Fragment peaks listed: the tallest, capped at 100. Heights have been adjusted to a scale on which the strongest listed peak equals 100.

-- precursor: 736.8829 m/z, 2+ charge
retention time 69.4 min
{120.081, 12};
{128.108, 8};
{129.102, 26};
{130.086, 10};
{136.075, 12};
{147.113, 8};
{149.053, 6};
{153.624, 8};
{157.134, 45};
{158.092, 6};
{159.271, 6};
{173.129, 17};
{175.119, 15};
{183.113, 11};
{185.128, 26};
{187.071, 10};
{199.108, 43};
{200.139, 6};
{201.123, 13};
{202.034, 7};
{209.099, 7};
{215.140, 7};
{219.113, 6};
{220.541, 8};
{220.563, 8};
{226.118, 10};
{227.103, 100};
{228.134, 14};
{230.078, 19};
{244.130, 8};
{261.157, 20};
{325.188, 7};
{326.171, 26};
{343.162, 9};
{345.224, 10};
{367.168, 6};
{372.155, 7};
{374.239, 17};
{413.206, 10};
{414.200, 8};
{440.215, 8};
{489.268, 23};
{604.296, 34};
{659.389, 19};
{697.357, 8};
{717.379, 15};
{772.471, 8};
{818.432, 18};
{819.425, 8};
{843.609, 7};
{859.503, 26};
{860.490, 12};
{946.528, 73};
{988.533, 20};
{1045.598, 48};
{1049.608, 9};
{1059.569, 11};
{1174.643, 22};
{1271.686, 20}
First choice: ALNDAGLTIN[+0.9840]DINK
P(correct): 99%
Modified residues: deamidation on N10 | Cleavages seen: 10 of 13 | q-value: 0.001 | Precursor neutral mass: 1471.751 Da
Ion assignments:
* 147.113 = y1 +K
* 261.157 = y2 +N
* 374.239 = y3 +I
* 489.268 = y4 +D
* 604.296 = y5 +N[+0.9840]
* 717.379 = y6 +I
* 818.432 = y7 +T
* 988.533 = y9 +GL
* 1059.569 = y10 +A
* 185.128 = b2 +AL
* 414.200 = b4 +ND
* 129.102 = y1-H2O
* 130.086 = y1-NH3
* 244.130 = y2-NH3
* 157.134 = a2
* 343.162 = int. LND

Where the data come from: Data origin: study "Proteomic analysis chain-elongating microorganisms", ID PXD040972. Experimental condition: organism: Clostridium kluyveri-dominated enrichment culture; material: cell pellet; medium: mineral medium. The proteins were cleaved with trypsin. Acquisition: HCD on Q Exactive.